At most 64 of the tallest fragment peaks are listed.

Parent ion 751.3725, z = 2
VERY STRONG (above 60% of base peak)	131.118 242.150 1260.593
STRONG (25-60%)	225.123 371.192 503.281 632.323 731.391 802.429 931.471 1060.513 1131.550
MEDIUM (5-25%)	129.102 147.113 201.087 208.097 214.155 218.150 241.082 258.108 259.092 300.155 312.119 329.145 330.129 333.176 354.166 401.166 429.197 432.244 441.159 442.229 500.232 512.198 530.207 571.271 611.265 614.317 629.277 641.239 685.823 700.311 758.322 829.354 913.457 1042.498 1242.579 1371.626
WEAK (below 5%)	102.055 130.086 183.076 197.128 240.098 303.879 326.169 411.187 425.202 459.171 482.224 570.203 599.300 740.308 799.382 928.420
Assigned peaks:
y1 +K	147.113
y2 +A	218.150
y3 +N(+0.98)	333.176
y4 +V	432.244
y5 +A	503.281
y6 +E	632.323
y7 +V	731.391
y8 +A	802.429
y9 +E	931.471
y10 +E	1060.513
y11 +A	1131.550
y12 +E	1260.593
b2 +LQ	242.150
b3 +E	371.192
b4 +A	442.229
b5 +E	571.271
b6 +E	700.311
y1-H2O	129.102
y1-NH3	130.086
y6-H2O	614.317
y9-H2O	913.457
y10-H2O	1042.498
y12-H2O	1242.579
y13-NH3	1371.626
y13-H2O 2+	685.823
b2-NH3	225.123
b3-NH3	354.166
b4-NH3	425.202
a2	214.155
internal EA-H2O	183.076
internal EA	201.087
internal QE-H2O	240.098
internal EE-H2O	241.082
internal QE	258.108
internal EE	259.092
internal EAV	300.155
internal EAE-H2O	312.119
internal QEA	329.145
internal EAE	330.129
internal AEEA	401.166
internal EEAV	429.197
internal EAEE	459.171
E immonium	102.055
Potential peptides:
- LQEAEEAVEAVN(+0.98)AK [confident, 99%]
Mods: deamidation on N12; Theoretical neutral mass: 1500.7308 Da; Backbone bonds with an ion: 12 of 13; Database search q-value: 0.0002; Taxon: Homo sapiens; Precursor neutral mass: 1500.730 Da; Stretches of unproven order: L1-Q2

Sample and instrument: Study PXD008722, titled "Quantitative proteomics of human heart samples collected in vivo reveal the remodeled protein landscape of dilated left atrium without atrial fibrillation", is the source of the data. In terms of species, the sample is from Homo sapiens. Cleaved with trypsin. The instrument was Q Exactive, and the fragmentation method was HCD.